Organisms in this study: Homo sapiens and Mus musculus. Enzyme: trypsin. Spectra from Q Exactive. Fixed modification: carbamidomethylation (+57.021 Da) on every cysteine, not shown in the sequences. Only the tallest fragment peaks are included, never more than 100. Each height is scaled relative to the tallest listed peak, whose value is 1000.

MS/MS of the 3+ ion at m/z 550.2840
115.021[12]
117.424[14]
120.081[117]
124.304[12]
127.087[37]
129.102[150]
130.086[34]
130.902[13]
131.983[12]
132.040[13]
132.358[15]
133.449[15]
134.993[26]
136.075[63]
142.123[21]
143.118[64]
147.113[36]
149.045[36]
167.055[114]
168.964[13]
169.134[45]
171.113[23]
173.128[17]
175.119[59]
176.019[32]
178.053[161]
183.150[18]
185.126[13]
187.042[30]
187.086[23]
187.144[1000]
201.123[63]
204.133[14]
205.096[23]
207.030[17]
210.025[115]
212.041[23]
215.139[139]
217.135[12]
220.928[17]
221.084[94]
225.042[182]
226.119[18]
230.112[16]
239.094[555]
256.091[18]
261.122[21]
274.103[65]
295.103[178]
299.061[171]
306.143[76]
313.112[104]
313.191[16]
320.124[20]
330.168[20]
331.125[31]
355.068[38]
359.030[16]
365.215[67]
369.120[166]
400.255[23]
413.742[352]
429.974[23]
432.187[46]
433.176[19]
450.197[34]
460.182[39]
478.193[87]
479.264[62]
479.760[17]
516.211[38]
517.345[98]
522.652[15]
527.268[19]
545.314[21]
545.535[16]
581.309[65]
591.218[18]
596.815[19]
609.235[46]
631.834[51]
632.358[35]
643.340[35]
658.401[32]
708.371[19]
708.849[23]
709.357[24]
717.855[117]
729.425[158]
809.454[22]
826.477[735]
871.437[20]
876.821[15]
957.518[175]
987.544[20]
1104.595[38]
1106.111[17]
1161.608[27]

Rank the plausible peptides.
TLGDTGFMPPDKITR
How sure: almost certain

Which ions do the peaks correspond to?
ion	m/z
imm F	120.081
internal-LG-CO	143.118
internal-LG	171.113
y1	175.119
a2	187.144
internal-GF	205.096
b2	215.139
internal-GDT-H2O	256.091
internal-GDT	274.103
internal-TGF	306.143
internal-GDTG	331.125
y6²⁺	365.215
y7²⁺	413.742
y8²⁺	479.264
y4	517.345
y10²⁺	581.309
y11²⁺	631.834
y13-H2O²⁺	708.849
y13-H2O²⁺ isotope	709.357
y13²⁺	717.855
y6	729.425
y7-NH3	809.454
y7	826.477
y8	957.518
y9	1104.595
y10	1161.608

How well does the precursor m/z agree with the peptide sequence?
Using the theoretical m/z of 550.2836, one obtains an error of +0.7 ppm.

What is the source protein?
Serine/threonine-protein phosphatase PGAM5, mitochondrial (PGAM5, Q96HS1, Homo sapiens), residues 274 to 288; number of other genes with the same peptide: 1.

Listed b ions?
b2.